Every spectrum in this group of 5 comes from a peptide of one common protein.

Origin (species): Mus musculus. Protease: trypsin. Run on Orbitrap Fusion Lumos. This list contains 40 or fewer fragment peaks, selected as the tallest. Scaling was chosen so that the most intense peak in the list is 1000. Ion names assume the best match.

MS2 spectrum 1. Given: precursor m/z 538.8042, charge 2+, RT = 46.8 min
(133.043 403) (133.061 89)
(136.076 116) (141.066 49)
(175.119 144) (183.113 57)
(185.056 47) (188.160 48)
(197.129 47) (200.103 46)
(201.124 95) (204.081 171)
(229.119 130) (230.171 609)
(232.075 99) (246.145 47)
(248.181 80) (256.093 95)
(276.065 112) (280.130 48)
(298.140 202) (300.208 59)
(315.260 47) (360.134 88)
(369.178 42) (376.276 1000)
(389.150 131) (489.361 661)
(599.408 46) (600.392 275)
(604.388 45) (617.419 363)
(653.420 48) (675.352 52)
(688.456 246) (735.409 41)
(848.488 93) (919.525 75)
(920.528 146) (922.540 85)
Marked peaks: 133.043: immonium C(cam), 200.103: internal-AQ, 201.124: a2, 204.081: internal-C[Carbamidomethyl]A-CO, 229.119: b2, 230.171: tag ion, 232.075: internal-C[Carbamidomethyl]A, 276.065: internal-DC[Carbamidomethyl], 360.134: internal-C[Carbamidomethyl]AQ, 376.276: y1, 389.150: b3, 489.361: y2, 599.408: y3-H2O, 600.392: y3-NH3, 617.419: y3, 688.456: y4, 848.488: y5
Best match: LDC[Carbamidomethyl]AQLK[TMT6plex]
Confidence: 99%

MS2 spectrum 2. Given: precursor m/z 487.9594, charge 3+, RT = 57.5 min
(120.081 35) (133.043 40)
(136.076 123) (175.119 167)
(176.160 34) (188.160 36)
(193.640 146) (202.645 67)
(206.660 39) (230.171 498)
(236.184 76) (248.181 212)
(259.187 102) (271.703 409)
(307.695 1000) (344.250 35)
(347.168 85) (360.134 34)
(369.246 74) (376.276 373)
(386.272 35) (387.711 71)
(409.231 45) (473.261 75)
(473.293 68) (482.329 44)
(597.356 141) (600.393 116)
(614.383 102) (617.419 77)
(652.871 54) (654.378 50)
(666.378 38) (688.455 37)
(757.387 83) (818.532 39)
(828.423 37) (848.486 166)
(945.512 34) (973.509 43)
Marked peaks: 133.043: immonium C(cam), 193.640: b1++, 230.171: tag ion, 307.695: b3++, 360.134: internal-C[Carbamidomethyl]AQ, 376.276: y1, 386.272: b1, 387.711: b4++, 482.329: b2-NH3, 597.356: b3-NH3, 600.393: y3-NH3, 614.383: b3, 617.419: y3, 688.455: y4, 757.387: b4-NH3, 828.423: b5-NH3, 848.486: y5, 945.512: y6-H2O, 973.509: b6
Best match: [TMT6plex]-RLDC[Carbamidomethyl]AQLK[TMT6plex]
Confidence: 99%

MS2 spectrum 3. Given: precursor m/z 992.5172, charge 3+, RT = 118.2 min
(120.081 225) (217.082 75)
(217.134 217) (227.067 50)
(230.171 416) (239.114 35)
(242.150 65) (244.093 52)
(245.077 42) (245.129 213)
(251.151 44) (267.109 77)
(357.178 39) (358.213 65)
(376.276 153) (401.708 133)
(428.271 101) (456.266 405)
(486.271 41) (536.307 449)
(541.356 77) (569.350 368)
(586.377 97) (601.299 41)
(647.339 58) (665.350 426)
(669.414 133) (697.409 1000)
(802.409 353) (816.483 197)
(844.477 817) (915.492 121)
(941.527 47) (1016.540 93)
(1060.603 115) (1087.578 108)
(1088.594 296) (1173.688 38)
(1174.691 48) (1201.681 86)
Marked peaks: 120.081: immonium F, 217.082: internal-DT, 217.134: internal-FP-CO, 227.067: internal-DE-H2O, 230.171: tag ion, 239.114: internal-HE-CO, 242.150: internal-LQ, 244.093: internal-QD, 245.077: internal-DE, 245.129: internal-FP, 251.151: internal-LH, 267.109: internal-HE, 357.178: internal-LQD, 358.213: internal-PFL, 376.276: y1, 401.708: y4++, 428.271: a2, 456.266: b2, 486.271: internal-LQFP, 536.307: y2, 541.356: a3, 569.350: b3, 601.299: internal-PFLQD, 647.339: y3-H2O, 665.350: y3, 669.414: a4, 697.409: b4, 802.409: y4, 816.483: a5, 844.477: b5, 915.492: y5, 941.527: b6, 1016.540: y6, 1060.603: a7, 1087.578: y7, 1088.594: b7, 1173.688: a8, 1174.691: a8 M+1, 1201.681: b8
Best match: [TMT6plex]-PELQFPFLQDEDTVATLHEC[Carbamidomethyl]K[TMT6plex]
Confidence: 99%

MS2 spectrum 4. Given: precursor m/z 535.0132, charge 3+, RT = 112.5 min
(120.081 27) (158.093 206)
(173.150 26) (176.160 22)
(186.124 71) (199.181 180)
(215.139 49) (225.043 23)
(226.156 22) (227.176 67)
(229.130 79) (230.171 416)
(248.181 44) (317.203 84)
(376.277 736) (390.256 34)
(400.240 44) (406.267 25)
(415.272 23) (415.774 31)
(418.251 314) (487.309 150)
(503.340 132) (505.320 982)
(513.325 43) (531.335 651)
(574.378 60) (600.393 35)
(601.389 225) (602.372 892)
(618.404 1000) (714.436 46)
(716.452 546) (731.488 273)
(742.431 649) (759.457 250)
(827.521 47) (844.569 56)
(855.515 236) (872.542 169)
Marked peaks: 199.181: internal-LI-CO, 215.139: internal-TL, 227.176: internal-LI, 229.130: internal-AR[Deamidated], 230.171: tag ion, 317.203: b1, 376.277: y1, 390.256: a2, 400.240: b2-H2O, 418.251: b2, 487.309: y2-H2O, 503.340: a3, 505.320: y2, 513.325: b3-H2O, 531.335: b3, 574.378: a4, 600.393: y3-H2O, 602.372: b4, 618.404: y3, 731.488: y4, 742.431: b5-NH3, 759.457: b5, 844.569: y5, 855.515: b6-NH3, 872.542: b6
Best match: [TMT6plex]-STLAR[Deamidated]LILEK[TMT6plex]
Confidence: 90%

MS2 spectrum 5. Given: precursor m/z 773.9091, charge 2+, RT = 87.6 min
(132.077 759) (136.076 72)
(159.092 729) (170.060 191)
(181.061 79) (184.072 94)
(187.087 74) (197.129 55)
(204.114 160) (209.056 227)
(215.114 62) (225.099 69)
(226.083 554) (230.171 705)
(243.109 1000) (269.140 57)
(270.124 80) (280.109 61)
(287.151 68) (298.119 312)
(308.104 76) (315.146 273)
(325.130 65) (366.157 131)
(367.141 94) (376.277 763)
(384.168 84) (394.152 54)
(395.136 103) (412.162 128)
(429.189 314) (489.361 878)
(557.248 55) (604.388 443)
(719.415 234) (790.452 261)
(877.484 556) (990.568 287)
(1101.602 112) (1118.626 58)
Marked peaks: 159.092: immonium W, 215.114: a2, 225.099: b2-H2O, 226.083: b2-NH3, 230.171: tag ion, 243.109: b2, 287.151: internal-QW-CO, 315.146: internal-QW, 376.277: y1, 412.162: b3-NH3, 429.189: b3, 489.361: y2, 557.248: b4, 604.388: y3, 719.415: y4, 790.452: y5, 877.484: y6, 990.568: y7, 1101.602: y8-NH3, 1118.626: y8
Best match: NQWQLSADDLK[TMT6plex]
Confidence: 99%

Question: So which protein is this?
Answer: 2',3'-cyclic-nucleotide 3'-phosphodiesterase (Cnp, P16330).

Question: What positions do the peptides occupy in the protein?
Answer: PELQFPFLQDEDTVATLHECK (30-50), STLARLILEK (64-73), RLDCAQLK (154-161), LDCAQLK (155-161), NQWQLSADDLK (164-174).

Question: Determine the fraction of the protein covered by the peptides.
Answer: Coverage = 50/420 residues = 12%.